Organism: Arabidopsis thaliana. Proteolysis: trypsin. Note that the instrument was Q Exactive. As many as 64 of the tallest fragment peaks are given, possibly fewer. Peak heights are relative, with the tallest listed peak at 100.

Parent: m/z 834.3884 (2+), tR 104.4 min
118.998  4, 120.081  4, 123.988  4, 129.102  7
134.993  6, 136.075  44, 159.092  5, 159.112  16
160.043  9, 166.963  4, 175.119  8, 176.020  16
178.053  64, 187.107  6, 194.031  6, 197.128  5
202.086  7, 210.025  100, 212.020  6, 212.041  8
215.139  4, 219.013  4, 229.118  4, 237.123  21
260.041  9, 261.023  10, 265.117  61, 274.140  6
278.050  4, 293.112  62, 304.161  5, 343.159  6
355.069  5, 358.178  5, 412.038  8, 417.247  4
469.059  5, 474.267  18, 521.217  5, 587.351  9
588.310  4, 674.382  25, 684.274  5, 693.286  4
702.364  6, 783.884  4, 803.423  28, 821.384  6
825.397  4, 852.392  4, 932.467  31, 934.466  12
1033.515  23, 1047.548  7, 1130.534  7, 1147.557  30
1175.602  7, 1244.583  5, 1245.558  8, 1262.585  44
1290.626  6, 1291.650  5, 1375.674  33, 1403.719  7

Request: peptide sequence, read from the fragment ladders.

From precursor m/z 834.3884 and charge 2+, the neutral mass comes to 1666.762 Da.

y series read C-terminus first; origin at water plus a proton (19.018):
y1 175.119: +156.101 = R
y2 304.161: +129.042 = E
y3 417.247: +113.086 = L/I
y4 474.267: +57.020 = G
y5 587.351: +113.084 = L/I
y6 674.382: +87.031 = S
y7 803.423: +129.041 = E
y8 932.467: +129.044 = E
y9 1033.515: +101.048 = T
y10 1147.557: +114.042 = N
y11 1262.585: +115.028 = D
y12 1375.674: +113.089 = L/I
From the last y ion up to MH+: 292.10 = possibly E + Y (order not shown)

These steps get as far as (292.10 Da)LDNTEESLGLER, leaving the gaps open. Leu and Ile weigh the same, so both are written L.

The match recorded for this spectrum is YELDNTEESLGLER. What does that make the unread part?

292.10 Da is YE, whose residues add up to 292.106.
Calculated mass 1666.769 Da; observed 1666.762 Da.

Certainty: 99%
Fragment matches: 136.08 immonium Y, 175.12 y(1), 229.12 internal-LD, 265.12 a(2), 293.11 b(2), 304.16 y(2), 343.16 internal-LDN, 417.25 y(3), 474.27 y(4), 587.35 y(5), 674.38 y(6), 803.42 y(7), 932.47 y(8), 1033.52 y(9), 1130.53 y(10)-NH3, 1147.56 y(10), 1244.58 y(11)-H2O, 1245.56 y(11)-NH3, 1262.59 y(11), 1375.67 y(12)